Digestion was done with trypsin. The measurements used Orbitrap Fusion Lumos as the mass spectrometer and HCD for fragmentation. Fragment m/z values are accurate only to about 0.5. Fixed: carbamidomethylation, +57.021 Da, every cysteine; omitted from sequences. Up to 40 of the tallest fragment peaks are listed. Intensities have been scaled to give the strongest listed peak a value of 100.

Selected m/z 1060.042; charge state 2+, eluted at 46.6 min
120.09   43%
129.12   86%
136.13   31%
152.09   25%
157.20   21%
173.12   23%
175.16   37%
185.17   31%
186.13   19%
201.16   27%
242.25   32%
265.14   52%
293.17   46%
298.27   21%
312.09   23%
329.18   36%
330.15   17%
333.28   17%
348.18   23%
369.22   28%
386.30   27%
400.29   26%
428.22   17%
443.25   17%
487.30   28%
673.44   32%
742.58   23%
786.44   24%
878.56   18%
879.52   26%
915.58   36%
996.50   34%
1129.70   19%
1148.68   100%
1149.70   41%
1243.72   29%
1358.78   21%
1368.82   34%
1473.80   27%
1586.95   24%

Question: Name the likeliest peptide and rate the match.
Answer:
#1 SLFANAFGYPATHTIQAPGR, probability 0.99

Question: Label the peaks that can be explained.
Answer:
mz,ion
1148.68,y11
120.09,imm F
1149.70,y11 M+1
175.16,y1
329.18,y3
1368.82,y13
136.13,imm Y
201.16,b2
400.29,y4
879.52,y8
1586.95,y15
348.18,b3
742.58,y7
173.12,a2
157.20,y1-18

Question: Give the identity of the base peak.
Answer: Ion y11 is the peak at m/z 1148.68: the last 11 residues (PATHTIQAPGR), charge 1+.

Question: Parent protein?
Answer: Galactokinase (galK, P0A6T4), residues 9 to 28.

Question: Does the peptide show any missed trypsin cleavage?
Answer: Count: 0.

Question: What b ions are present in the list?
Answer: b2 and b3.